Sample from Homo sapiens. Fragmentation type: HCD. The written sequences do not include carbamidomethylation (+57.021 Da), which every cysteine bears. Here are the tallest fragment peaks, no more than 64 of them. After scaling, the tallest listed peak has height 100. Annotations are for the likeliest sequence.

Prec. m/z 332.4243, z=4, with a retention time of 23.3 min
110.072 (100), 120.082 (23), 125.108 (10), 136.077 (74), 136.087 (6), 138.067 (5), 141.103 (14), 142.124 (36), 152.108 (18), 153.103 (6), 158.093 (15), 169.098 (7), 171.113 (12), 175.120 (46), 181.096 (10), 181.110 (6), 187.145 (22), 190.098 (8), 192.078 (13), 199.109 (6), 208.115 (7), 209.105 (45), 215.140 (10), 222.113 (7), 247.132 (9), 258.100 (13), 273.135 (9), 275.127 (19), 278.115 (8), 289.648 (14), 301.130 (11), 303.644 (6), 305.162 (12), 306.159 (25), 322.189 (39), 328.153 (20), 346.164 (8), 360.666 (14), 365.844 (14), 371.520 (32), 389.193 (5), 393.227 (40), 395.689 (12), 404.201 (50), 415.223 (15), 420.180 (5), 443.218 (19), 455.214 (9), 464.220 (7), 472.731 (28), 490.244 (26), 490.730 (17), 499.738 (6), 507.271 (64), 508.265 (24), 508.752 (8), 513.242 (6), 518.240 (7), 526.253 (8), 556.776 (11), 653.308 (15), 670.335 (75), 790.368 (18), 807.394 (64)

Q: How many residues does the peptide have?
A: The peptide is 11 residues long.

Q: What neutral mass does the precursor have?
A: The expression (m/z − 1.00728) × 4 evaluates to 1325.668 Da.

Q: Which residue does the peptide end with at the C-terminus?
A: Residue: arginine (R).

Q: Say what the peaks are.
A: 175.12 y1, 322.19 y2, 393.23 y3, 507.27 y4, 670.34 y5, 807.39 y6, 404.20 y6^2+, 472.73 y7^2+, 556.78 y9^2+, 371.52 y9^3+, 215.14 b2, 158.09 y1-NH3, 305.16 y2-NH3, 490.24 y4-NH3, 653.31 y5-NH3, 790.37 y6-NH3, 395.69 y6-NH3^2+, 464.22 y7-NH3^2+, 499.74 y8-NH3^2+, 187.15 a2, 141.10 int PA-CO, 169.10 int PA, 171.11 int TP-CO, 181.10 int TP-H2O, 181.11 int AH-CO, 199.11 int TP, 209.11 int AH, 247.13 int HH-CO, 273.14 int HY-CO, 275.13 int HH, 278.12 int YN, 301.13 int HY, 306.16 int PAH, 346.16 int AHH, 443.22 int PAHH, 110.07 Imm-H, 120.08 Imm-F, 136.08 Imm-Y

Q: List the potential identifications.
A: {"LTPAHHYNAFR": "high"}

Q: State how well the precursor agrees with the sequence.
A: Using the theoretical m/z of 332.4230, one obtains an error of +3.9 ppm.

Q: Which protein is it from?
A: Putative PIP5K1A and PSMD4-like protein (PIPSL, A2A3N6), residues 75 to 85.

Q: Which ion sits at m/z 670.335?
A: For m/z 670.335, the assignment is y5: the last 5 residues (YNAFR), charge 1+.

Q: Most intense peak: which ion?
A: The m/z 110.072 peak is Imm-H, meaning the immonium ion of histidine.